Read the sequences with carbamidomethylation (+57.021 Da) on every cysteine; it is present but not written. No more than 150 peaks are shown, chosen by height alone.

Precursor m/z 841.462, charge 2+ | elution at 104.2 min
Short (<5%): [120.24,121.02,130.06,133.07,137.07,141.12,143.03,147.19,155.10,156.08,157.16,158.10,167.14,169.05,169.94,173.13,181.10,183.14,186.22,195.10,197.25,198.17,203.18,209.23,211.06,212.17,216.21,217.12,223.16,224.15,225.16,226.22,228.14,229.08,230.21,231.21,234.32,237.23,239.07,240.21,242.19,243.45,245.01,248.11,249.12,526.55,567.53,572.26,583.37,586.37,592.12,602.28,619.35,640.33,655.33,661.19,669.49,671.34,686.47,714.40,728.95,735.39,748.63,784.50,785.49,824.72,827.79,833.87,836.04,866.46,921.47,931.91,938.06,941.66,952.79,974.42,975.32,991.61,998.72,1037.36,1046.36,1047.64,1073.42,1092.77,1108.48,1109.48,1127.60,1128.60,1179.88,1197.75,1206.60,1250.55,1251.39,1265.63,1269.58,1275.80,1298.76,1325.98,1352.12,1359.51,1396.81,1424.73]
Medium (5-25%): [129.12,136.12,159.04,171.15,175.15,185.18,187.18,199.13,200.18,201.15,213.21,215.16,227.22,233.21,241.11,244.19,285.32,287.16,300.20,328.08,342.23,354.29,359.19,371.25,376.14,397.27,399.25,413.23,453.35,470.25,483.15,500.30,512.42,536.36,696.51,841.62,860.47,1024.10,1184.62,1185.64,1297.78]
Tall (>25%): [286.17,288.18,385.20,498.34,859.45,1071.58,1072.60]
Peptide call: DAVVLLPDYPVPDLR (99%)
Bonds covered: 10 of 14
Organism: Mycolicibacterium smegmatis
Measured neutral mass: 1680.909 Da
Order not shown by the fragments: D1-A2, P7-D8, P10-V11, P12-D13
Assignments: 136.12 imm Y, 159.04 a2, 169.05 b2-H2O, 175.15 y1, 187.18 b2, 286.17 b3, 288.18 y2, 385.20 b4, 470.25 a5, 498.34 b5, 500.30 y4, 583.37 a6, 696.51 y6, 859.45 y7, 860.47 y7 M+1, 1071.58 y9, 1072.60 y9 M+1, 1184.62 y10, 1185.64 y10 M+1, 1297.78 y11, 1298.76 y11 M+1, 1396.81 y12

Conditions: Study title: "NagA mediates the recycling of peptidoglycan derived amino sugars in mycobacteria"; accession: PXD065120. The sample was sourced from Mycolicibacterium smegmatis. Conditions of this sample: material: whole cells; medium: Middlebrook 7H9; time: mid-exponential phase (OD600 0.8); genotype: nagA deletion mutant. Enzymatic digestion was performed using trypsin. Mass spectrometer: Orbitrap Fusion. Fragments were measured at unit resolution, so match them within 0.5 m/z.